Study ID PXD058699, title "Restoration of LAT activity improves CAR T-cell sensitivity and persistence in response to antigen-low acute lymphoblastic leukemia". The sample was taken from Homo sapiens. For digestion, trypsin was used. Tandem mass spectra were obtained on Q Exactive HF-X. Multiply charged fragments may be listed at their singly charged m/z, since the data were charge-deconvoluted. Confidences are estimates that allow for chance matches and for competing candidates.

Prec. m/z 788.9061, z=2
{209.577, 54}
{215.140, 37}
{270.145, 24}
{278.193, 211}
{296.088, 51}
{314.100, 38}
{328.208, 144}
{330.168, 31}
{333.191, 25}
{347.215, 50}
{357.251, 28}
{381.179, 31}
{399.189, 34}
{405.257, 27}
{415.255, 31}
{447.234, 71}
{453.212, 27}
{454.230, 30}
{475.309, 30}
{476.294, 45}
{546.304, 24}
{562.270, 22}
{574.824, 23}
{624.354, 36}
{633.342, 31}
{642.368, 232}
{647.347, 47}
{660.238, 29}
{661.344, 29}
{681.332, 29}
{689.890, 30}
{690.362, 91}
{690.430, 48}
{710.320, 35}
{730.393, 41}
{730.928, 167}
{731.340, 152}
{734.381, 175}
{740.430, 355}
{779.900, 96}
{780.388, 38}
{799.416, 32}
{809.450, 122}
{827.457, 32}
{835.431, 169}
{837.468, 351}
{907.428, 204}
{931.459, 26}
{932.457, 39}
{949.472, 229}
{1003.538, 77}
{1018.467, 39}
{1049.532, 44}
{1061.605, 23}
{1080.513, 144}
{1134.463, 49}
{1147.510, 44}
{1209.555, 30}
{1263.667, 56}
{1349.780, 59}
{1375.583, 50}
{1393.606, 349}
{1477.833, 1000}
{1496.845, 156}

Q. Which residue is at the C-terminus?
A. R (arginine).

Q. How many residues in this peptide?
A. Number of residues: 13.

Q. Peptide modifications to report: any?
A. Yes. Mods: a heavy SILAC label on R3, phosphorylation on S6 and a heavy SILAC label on R13.

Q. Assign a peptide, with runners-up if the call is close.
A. ELR(+6.02)APS(+79.97)PPVEHPR(+6.02), 0.99

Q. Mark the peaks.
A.
278.193 y2+
415.255 y3+
837.468 y7+
405.257 b3+
476.294 b4+
1003.538 y9-H3PO4+
1349.780 y12-H3PO4+
642.368 b6-H3PO4+
215.140 a2+
779.900 precursor-H2O++

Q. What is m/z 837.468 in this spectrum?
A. Assignment for m/z 837.468: y7+, i.e. the last 7 residues (PPVEHPR), charge 1+.

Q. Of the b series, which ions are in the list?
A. b3 and b4.

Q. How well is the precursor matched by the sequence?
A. The m/z calculates to 788.9054, so the error is +0.9 ppm.

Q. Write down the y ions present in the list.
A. y2, y3 and y7.